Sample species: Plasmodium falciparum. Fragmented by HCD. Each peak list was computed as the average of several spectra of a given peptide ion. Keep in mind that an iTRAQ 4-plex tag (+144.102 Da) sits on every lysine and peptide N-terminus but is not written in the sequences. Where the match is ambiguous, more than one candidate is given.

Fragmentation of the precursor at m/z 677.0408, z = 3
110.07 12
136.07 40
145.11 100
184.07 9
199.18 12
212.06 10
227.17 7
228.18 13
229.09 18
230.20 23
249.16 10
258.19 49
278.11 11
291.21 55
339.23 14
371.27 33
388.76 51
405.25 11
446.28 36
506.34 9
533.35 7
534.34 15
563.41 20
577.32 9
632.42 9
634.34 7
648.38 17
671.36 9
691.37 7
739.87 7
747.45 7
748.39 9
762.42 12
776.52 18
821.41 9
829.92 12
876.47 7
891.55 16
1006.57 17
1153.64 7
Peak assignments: 291.21 = y1 | 563.41 = y2 | 339.23 = y3^2 | 776.52 = y4 | 388.76 = y4^2 | 891.55 = y5 | 446.28 = y5^2 | 1006.57 = y6 | 1153.64 = y7 | 577.32 = y7^2 | 634.34 = y8^2 | 691.37 = y9^2 | 748.39 = y10^2 | 829.92 = y11^2 | 258.19 = b1 | 371.27 = b2 | 534.34 = b3 | 648.38 = b4 | 762.42 = b5 | 876.47 = b6 | 739.87 = y10-NH3^2 | 821.41 = y11-NH3^2 | 230.20 = a1 | 506.34 = a3 | 671.36 = p-NH3^3 | 229.09 = internal-NN | 278.11 = internal-YN | 136.07 = Imm-Y | 145.11 = cleaved tag
Shortlist:
1. IIYNNNFDDVNKK, probability 99%
Modified residues: only the fixed ones
Chemical formula: C83[13C]9H145N22[15N]3O26
Calculated monoisotopic mass: 2028.1006 Da
Protein match: Aminopeptidase P (APP, A0A144A2H0)
Protein positions: 269-281
Taxon: Plasmodium falciparum
Stretches of unproven order: none